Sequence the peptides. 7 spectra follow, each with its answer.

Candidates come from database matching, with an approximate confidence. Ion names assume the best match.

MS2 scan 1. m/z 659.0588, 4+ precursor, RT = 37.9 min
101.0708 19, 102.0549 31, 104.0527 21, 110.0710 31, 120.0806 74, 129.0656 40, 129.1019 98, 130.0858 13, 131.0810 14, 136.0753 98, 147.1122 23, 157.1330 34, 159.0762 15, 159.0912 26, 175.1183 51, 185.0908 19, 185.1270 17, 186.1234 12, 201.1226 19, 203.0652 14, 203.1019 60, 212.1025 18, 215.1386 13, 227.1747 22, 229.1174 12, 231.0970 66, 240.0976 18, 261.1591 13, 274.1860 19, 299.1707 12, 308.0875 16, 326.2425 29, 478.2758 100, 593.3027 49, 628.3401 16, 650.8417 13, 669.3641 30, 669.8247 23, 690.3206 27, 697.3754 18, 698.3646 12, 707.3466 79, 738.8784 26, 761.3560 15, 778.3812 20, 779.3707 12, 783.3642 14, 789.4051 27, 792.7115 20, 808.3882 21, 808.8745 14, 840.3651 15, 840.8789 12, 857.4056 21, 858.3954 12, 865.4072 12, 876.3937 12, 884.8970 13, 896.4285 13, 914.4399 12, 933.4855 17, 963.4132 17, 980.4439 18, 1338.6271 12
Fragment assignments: y1 +R (175.1183), y2 +V (274.1860), y4 +GF (478.2758), y5 +D (593.3027), y6 +N (707.3466), y7 +A (778.3812), y8 +S (865.4072), y9 +D (980.4439), b2 +TE (231.0970), b16(2+) (884.8970), y6-NH3 (690.3206), y7-NH3 (761.3560), y9-NH3 (963.4132), b16-NH3(2+) (876.3937), a2 (203.1019), internal SA-CO (131.0810), internal SA (159.0762), internal DS (203.0652), internal PN (212.1025), Imm-E (102.0549), Imm-M (104.0527), Imm-H (110.0710), Imm-F (120.0806), Imm-W (159.0912)
Interpretation: TEMDWVLKHSGPNSADSANDGFVR (confidence 90%)

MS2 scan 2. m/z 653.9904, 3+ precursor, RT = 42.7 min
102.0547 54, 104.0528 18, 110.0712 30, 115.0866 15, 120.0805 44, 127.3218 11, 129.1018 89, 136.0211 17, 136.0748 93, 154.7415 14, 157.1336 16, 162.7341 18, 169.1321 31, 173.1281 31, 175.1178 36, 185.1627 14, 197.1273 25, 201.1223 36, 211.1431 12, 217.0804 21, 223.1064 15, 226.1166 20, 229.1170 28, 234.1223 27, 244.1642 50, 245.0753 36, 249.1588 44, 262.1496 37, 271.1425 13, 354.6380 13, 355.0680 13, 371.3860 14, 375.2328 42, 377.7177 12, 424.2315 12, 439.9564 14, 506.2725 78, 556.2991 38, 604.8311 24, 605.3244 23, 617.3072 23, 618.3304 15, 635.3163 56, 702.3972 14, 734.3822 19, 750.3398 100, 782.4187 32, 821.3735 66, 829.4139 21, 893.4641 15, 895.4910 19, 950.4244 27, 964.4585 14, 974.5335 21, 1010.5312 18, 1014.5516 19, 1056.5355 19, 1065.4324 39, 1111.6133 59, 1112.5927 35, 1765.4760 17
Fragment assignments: y1 +R (175.1178), y2 +S (262.1496), y3 +L (375.2328), y4 +M (506.2725), y5 +E (635.3163), y6 +D (750.3398), y7 +A (821.3735), y8 +E (950.4244), b6 (782.4187), b8 +LD (1010.5312), y5-H2O (617.3072), a2 (249.1588), internal LS-CO (173.1281), internal LS (201.1223), internal DE-CO (217.0804), internal LD (229.1170), internal DE (245.0753), Imm-E (102.0547), Imm-M (104.0528), Imm-F (120.0805), Imm-Y (136.0748)
Interpretation: YIKMFVLDEADEMLSR (confidence 99%)

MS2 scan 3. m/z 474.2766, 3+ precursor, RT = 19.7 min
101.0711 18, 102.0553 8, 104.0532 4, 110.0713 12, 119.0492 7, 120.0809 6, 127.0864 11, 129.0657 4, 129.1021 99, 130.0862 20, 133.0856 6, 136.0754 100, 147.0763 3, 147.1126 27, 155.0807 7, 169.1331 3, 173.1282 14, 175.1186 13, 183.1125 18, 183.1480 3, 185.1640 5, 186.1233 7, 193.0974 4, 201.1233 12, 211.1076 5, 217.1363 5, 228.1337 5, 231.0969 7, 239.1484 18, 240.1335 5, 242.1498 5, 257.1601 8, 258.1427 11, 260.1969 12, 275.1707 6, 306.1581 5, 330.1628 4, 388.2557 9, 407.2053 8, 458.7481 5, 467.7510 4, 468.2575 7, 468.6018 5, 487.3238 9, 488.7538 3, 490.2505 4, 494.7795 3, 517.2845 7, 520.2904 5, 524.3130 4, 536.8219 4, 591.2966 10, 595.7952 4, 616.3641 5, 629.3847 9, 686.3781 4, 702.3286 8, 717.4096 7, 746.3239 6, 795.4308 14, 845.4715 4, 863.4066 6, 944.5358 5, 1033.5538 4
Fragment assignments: y1 +K (147.1126), y2 +Q (275.1707), y3 +L (388.2557), y4 +V (487.3238), y5 +E (616.3641), y6 +T (717.4096), y7 +Q (845.4715), y8 +V (944.5358), y9(2+) +K (536.8219), y11(2+) +GK (629.3847), b4(2+) (239.1484), b8(2+) (467.7510), b9 +V (1033.5538), b9(2+) (517.2845), y1-H2O (129.1021), y1-NH3 (130.0862), y2-H2O (257.1601), y2-NH3 (258.1427), b8-H2O(2+) (458.7481), a2 (193.0974), p-NH3(3+) (468.6018), internal TEV (330.1628), Imm-Q (101.0711), Imm-E (102.0553), Imm-Y (136.0754)
Interpretation: YGKKVQTEVLQK (confidence 99%)

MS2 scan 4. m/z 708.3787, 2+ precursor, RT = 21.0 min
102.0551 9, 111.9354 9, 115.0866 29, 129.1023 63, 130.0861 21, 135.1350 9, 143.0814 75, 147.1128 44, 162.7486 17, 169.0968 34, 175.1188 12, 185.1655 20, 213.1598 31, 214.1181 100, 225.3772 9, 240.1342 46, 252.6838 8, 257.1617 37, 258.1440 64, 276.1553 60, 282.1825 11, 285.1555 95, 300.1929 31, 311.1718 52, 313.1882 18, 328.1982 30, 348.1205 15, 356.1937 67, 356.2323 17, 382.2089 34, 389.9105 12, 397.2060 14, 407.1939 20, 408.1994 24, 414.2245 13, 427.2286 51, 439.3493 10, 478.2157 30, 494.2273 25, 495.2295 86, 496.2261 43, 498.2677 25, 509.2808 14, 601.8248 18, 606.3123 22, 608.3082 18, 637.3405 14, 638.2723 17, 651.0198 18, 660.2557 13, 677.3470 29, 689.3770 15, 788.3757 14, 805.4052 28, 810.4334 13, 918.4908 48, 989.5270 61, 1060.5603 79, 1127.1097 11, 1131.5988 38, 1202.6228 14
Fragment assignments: y1 +K (147.1128), y2 +E (276.1553), y4 +SD (478.2157), y5 +K (606.3123), y6 +A (677.3470), y7 +Q (805.4052), y8 +L (918.4908), y9 +A (989.5270), y10 +A (1060.5603), y11 +A (1131.5988), y12(2+) +A (601.8248), y13(2+) +A (637.3405), b2 +AA (143.0814), b3 +A (214.1181), b4 +A (285.1555), b5 +A (356.1937), b6 +A (427.2286), b7 +A (498.2677), y1-H2O (129.1023), y1-NH3 (130.0861), y2-H2O (258.1440), y7-NH3 (788.3757), a2 (115.0866), a4 (257.1617), a5 (328.1982), internal ALQ (313.1882), Imm-E (102.0551)
Interpretation: AAAAAAALQAKSDEK (confidence 99%)

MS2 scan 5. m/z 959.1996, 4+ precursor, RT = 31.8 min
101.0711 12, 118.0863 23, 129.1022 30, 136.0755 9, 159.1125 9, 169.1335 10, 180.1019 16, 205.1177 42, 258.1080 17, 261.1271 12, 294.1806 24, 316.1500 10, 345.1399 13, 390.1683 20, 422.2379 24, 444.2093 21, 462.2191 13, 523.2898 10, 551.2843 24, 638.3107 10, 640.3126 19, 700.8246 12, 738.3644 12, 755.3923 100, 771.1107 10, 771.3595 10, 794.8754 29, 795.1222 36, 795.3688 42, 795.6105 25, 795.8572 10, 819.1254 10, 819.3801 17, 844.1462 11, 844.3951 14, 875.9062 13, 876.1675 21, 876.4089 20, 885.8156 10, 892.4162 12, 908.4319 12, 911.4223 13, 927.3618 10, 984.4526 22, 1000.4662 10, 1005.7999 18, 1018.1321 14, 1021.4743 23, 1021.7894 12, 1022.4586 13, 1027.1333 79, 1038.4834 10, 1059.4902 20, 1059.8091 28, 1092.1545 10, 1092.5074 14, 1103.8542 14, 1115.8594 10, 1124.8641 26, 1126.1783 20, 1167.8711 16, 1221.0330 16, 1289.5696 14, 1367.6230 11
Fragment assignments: y1 +V (118.0863), y2 +S (205.1177), y4 +QE (462.2191), y7 +PPV (755.3923), b2 +LM[Oxidation] (261.1271), b3 +E (390.1683), b5 +LH (640.3126), b14(2+) (700.8246), b30(3+) (1027.1333), b31(3+) +P (1059.4902), b33(3+) +PV (1124.8641), y3-H2O (316.1500), y4-H2O (444.2093), y7-NH3 (738.3644), internal PPV (294.1806), internal QES (345.1399), internal PPVQ (422.2379), internal PPVQE (551.2843), internal PPVQES (638.3107), Imm-Q (101.0711), Imm-Y (136.0755)
Interpretation: LM[Oxidation]ELHGEGSSSGKATGDETGAKVERADGYEPPVQESV (confidence 90%)

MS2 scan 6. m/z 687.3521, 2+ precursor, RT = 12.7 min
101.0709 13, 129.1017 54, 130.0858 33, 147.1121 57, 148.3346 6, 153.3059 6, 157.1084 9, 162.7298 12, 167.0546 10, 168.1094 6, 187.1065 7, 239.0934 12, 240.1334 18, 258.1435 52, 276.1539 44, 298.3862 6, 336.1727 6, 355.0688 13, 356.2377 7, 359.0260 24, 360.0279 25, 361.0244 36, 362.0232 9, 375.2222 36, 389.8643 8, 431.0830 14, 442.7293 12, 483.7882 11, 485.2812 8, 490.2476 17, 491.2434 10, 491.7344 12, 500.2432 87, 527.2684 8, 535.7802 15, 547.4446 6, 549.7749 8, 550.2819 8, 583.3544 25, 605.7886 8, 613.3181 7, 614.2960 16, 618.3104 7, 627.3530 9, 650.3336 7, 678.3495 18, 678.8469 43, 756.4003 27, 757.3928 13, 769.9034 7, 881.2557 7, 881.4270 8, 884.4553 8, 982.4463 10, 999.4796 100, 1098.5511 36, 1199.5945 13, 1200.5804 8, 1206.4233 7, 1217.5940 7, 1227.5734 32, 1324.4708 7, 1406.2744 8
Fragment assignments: y1 +K (147.1121), y2 +E (276.1539), y3 +V (375.2222), y4 +D (490.2476), y5 +Q (618.3104), y11 (1217.5940), b3 +RAK (356.2377), b4 +E (485.2812), b6 +AA (627.3530), b7 +E (756.4003), b8 +Q (884.4553), b8(2+) (442.7293), b9 +D (999.4796), b9(2+) (500.2432), b10 +V (1098.5511), b10(2+) (549.7749), b11 +E (1227.5734), b11(2+) (614.2960), y1-H2O (129.1017), y1-NH3 (130.0858), y2-H2O (258.1435), y11-H2O (1199.5945), y11-NH3 (1200.5804), b9-NH3 (982.4463), b9-H2O(2+) (491.2434), b9-NH3(2+) (491.7344), b11-NH3(2+) (605.7886), p-H2O(2+) (678.3495), p-NH3(2+) (678.8469), Imm-Q (101.0709), b10(2+) 13C (550.2819)
Interpretation: RAKEAAEQDVEK (confidence 99%)

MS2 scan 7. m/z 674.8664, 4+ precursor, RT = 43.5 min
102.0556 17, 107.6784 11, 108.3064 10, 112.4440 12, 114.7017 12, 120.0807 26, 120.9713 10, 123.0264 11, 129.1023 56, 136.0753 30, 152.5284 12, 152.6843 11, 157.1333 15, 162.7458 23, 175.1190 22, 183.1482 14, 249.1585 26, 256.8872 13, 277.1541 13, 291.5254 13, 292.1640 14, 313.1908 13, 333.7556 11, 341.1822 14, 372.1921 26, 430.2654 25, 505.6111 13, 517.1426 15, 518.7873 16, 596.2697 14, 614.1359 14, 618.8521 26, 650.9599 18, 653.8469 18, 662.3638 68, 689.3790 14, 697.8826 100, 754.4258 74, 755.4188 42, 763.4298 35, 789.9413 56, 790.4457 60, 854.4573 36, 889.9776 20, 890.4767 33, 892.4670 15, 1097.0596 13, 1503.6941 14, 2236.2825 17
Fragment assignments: y1 +R (175.1190), y8(2+) (518.7873), y10(2+) +SL (618.8521), y11(2+) +S (662.3638), y12(2+) +A (697.8826), y13(2+) +L (754.4258), y14(2+) +A (789.9413), y15(2+) +E (854.4573), y16(2+) +A (889.9776), y20(2+) (1097.0596), b2 +IY (277.1541), y11-NH3(2+) (653.8469), y12-NH3(2+) (689.3790), a2 (249.1585), internal YK (292.1640), Imm-E (102.0556), Imm-F (120.0807), Imm-Y (136.0753), y14(2+) 13C (790.4457), y16(2+) 13C (890.4767)
Interpretation: IYKVPSTEAEALASSLMGLFEKRR (confidence 90%)

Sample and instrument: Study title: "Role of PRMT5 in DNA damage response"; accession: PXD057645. This sample is of Homo sapiens origin. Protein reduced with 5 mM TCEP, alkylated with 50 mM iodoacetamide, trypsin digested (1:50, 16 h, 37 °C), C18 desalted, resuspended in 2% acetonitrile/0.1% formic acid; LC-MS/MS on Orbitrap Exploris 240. Peptides were produced with trypsin as the protease. MS2 spectra: HCD, acquired on Orbitrap Exploris 240.